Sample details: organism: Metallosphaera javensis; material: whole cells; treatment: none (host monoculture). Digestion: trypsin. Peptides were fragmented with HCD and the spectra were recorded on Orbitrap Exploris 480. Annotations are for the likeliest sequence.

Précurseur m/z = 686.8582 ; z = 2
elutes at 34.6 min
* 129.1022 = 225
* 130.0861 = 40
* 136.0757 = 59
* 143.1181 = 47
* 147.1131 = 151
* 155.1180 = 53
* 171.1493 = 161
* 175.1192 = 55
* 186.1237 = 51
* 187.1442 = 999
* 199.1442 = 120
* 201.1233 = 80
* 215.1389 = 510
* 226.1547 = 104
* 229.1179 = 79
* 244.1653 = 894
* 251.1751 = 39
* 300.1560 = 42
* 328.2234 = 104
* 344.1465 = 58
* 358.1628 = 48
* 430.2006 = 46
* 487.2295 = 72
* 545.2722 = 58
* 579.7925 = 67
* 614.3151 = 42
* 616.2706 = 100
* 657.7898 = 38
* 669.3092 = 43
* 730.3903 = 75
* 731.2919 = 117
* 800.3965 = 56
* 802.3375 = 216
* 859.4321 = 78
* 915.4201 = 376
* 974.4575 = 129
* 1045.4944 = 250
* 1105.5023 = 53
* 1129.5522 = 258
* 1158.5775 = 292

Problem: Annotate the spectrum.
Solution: {"147.1131": "y1 +K", "244.1653": "y2 +P", "545.2722": "y4 +WD", "730.3903": "y6 +GK", "859.4321": "y7 +E", "974.4575": "y8 +D", "1045.4944": "y9 +A", "1158.5775": "y10 +L", "579.7925": "y10^2", "215.1389": "b2 +TI", "328.2234": "b3 +L", "1129.5522": "b10", "129.1022": "y1-18", "130.0861": "y1-17", "226.1547": "y2-18", "187.1442": "a2", "186.1237": "internal GK", "300.1560": "internal LAD", "487.2295": "internal GKWD"}

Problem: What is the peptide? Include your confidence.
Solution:
1. TILADEGKWDPK | 0.99

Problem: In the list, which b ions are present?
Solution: b2, b3 and b10.